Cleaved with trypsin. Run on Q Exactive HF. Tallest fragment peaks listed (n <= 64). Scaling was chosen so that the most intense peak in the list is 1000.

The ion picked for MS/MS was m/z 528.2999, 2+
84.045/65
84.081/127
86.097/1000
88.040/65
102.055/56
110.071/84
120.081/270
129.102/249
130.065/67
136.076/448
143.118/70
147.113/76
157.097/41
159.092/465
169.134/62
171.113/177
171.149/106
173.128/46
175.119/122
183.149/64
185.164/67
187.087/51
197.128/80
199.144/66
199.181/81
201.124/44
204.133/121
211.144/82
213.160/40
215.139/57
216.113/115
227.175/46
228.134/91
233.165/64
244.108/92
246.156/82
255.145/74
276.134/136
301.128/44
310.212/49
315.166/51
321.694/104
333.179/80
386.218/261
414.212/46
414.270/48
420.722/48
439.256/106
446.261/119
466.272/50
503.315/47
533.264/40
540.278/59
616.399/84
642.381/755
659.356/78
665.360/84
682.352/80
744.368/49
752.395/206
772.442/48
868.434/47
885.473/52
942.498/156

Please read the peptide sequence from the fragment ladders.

The precursor m/z of 528.2999 at charge 2+ translates to a neutral mass of 1054.585 Da.

y series, read from the C-terminus, beginning at water plus a proton (19.018):
y1 147.113: +128.095 = K
y2 204.133: +57.020 = G
y3 333.179: +129.046 = E
y4 446.261: +113.082 = L/I
y6 642.381: +196.120 = perhaps P + V (order unknown)
y8 885.473: +243.092 = perhaps D + Q, or E + N, or G + W (order unknown)
y9 942.498: +57.025 = G
From the last y ion to the intact peptide (MH+): 113.09 = L/I

The b ladder begins at 1.007 (a proton) and is read from the N-terminus:
b2 171.113: +170.106 = perhaps A + V, or G + L/I (order unknown)
b3 228.134: +57.021 = G
b4 414.212: +186.078 = W

Sequence with mass gaps: LGGW[196.120 Da]LEGK. Mass does not tell L from I, so L stands for either.

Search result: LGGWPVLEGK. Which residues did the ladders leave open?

196.120 Da is PV, whose residues add up to 196.121.
Total: 1054.581 Da calculated, 1054.585 Da from the precursor.

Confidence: very high, 99%
Labelled peaks:
mz,ion
86.097,imm L/I
642.381,y6+
159.092,imm W
386.218,a4+
129.102,y1-H2O+
171.113,b2+
942.498,y9+
84.081,imm K-NH3
204.133,y2+
446.261,y4+
216.113,int(GW-CO)
439.256,int(PVLE)
321.694,y6++
244.108,int(GW)
228.134,b3+
333.179,y3+
197.128,int(PV)
147.113,y1+
143.118,a2+
185.164,int(VL-CO)
84.045,imm E-H2O
169.134,int(PV-CO)
102.055,imm E
885.473,y8+
315.166,y3-H2O+
310.212,int(PVL)
414.212,b4+
301.128,int(GGW)
213.160,int(VL)